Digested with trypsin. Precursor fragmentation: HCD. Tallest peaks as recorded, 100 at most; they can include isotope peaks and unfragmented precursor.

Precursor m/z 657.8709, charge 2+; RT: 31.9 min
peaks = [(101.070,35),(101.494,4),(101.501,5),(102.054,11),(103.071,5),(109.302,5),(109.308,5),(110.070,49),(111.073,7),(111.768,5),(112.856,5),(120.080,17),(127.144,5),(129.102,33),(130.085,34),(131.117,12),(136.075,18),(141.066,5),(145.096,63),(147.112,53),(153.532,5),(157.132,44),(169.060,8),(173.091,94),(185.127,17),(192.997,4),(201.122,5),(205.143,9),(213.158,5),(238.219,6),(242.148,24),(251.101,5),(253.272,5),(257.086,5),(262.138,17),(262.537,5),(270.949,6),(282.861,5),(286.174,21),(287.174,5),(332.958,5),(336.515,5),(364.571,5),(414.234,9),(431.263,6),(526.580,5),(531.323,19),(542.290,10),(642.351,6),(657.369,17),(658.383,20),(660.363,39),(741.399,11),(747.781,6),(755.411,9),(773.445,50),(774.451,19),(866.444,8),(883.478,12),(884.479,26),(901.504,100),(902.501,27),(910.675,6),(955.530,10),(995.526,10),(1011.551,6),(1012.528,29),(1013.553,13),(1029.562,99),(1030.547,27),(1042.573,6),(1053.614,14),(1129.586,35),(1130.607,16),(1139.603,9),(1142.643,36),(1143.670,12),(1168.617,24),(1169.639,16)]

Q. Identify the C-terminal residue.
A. Lysine [K].

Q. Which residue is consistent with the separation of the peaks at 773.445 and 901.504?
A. The two peaks differ by 128.059; this matches glutamine (Q), residue mass 128.059.

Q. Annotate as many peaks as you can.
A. 147.112 y1; 262.138 y2; 531.323 y4; 660.363 y5; 773.445 y6; 901.504 y7; 1029.562 y8; 1142.643 y9; 173.091 b2; 286.174 b3; 414.234 b4; 542.290 b5; 1168.617 b10; 129.102 y1-H2O; 130.085 y1-NH3; 642.351 y5-H2O; 884.479 y7-NH3; 1011.551 y8-H2O; 1012.528 y8-NH3; 145.096 a2; 157.132 internal AL-CO; 185.127 internal AL; 242.148 internal LQ; 101.070 immonium Q; 102.054 immonium E; 774.451 y6 isotope; 902.501 y7 isotope

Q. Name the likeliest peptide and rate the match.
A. TALQQLERIDK - firm

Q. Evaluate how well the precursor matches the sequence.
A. The calculated m/z is 657.8724, so the error is -2.3 ppm.

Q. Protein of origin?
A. Dual specificity calcium/calmodulin-dependent 3',5'-cyclic nucleotide phosphodiesterase 1B (PDE1B, Q01064), residues 348 to 358.